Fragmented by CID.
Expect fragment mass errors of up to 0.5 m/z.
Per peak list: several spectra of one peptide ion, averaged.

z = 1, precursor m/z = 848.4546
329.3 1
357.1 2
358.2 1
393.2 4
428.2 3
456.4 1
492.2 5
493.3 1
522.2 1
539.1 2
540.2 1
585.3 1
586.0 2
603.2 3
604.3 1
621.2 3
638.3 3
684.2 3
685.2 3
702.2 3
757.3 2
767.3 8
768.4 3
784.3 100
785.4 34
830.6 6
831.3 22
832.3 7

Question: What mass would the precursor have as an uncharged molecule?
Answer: Taking the proton mass 1.00728 off the m/z and then multiplying by 1 gives 847.447 Da.

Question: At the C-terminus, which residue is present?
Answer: The residue is lysine (K).

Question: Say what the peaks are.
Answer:
  492.2 y4
  684.2 b6-H2O
  831.3 precursor-NH3
  493.3 y4 isotope

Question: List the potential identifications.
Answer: NLEVM(+15.99)VK 99%

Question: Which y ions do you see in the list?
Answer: y4.

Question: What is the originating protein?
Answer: Small ribosomal subunit protein uS11 (rpsK, P0A7R9), residues 81 to 87.

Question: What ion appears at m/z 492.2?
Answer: The annotation at m/z 492.2 is y4, which stands for the last 4 residues (VMVK), charge 1+.